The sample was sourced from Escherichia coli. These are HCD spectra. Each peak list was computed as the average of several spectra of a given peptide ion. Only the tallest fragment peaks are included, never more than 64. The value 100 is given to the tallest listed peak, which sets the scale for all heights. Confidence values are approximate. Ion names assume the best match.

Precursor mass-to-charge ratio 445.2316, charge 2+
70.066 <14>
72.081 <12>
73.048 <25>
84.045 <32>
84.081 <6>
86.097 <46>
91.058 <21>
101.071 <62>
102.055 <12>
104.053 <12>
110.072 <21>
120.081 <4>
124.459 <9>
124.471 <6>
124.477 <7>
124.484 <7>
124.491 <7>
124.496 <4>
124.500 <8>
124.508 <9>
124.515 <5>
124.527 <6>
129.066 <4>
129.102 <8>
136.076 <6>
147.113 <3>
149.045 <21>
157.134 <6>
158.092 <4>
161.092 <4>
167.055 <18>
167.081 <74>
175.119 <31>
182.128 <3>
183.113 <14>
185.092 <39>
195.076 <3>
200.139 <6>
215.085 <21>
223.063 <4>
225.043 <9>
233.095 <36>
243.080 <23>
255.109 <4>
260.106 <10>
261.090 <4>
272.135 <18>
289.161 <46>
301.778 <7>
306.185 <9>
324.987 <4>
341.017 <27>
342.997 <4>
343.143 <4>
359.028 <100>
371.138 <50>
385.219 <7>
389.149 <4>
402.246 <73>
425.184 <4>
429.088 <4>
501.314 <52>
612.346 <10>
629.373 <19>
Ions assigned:
y_1: 175.119
y_2: 289.161
y_3: 402.246
y_4: 501.314
y_5: 629.373
b_2: 261.090
b_3: 389.149
y_1-NH3: 158.092
y_2-NH3: 272.135
y_3-NH3: 385.219
y_5-NH3: 612.346
b_2-H2O: 243.080
b_3-H2O: 371.138
a_1: 102.055
a_2: 233.095
internal-MQ: 260.106
immonium V: 72.081
immonium E-H2O: 84.045
immonium L/I: 86.097
immonium Q: 101.071
immonium M: 104.053
Sequence: EMQVINR
Certainty: 0.99
Formula: C36H64N12O12S
Theoretical neutral mass: 888.4487 Da
Intensity explained: 50%
Bond coverage: 5 of 6
Source protein: Inner membrane protein YohC (yohC, P0AD17)
Location: 14-20
Species: Escherichia coli
Order not fixed by the main ion series: E1-M2